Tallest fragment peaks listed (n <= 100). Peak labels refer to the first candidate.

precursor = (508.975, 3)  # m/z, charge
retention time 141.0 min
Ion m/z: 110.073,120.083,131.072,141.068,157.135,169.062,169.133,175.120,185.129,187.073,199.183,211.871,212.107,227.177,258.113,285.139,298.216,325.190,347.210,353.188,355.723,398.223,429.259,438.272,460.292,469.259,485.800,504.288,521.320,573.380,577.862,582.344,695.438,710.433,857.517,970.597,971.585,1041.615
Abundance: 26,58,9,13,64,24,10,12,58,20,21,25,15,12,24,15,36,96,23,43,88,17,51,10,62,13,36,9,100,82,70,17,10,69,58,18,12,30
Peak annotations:
110.073 → immonium H
120.083 → immonium F
157.135 → internal-AI-CO
169.062 → b2-H2O
175.120 → y1
185.129 → internal-AI
187.073 → b2
199.183 → internal-II-CO
227.177 → internal-II
258.113 → b3
285.139 → internal-FH
298.216 → internal-AII
347.210 → y3
353.188 → b4-H2O
355.723 → y6++
398.223 → internal-LFH
429.259 → y7++
460.292 → y4
469.259 → internal-ALFH
485.800 → y8++
521.320 → y9++
573.380 → y5
577.862 → y10++
710.433 → y6
857.517 → y7
970.597 → y8
1041.615 → y9
Putative peptide: EGAIIALFHLLATR
Conf.: secure, 99%
Other contenders: none found
PTMs: none
Matched intensity: 83%
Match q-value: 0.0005
From protein: Protein transport protein Sec61 subunit alpha isoform 1 (SEC61A1, P61619)
Taxon: Homo sapiens
Measured neutral mass: 1523.903 Da
Peptide ends: one end was not made by the enzyme
Residues the ladder does not order: E1-G2, A12-T13

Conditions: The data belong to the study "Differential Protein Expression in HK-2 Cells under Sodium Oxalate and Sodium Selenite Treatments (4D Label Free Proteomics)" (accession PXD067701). The biological source of the sample is Homo sapiens. The sample: strain: HK-2; material: cells. Proteins were digested with trypsin. Mass spectrometer Q Exactive, fragmentation HCD.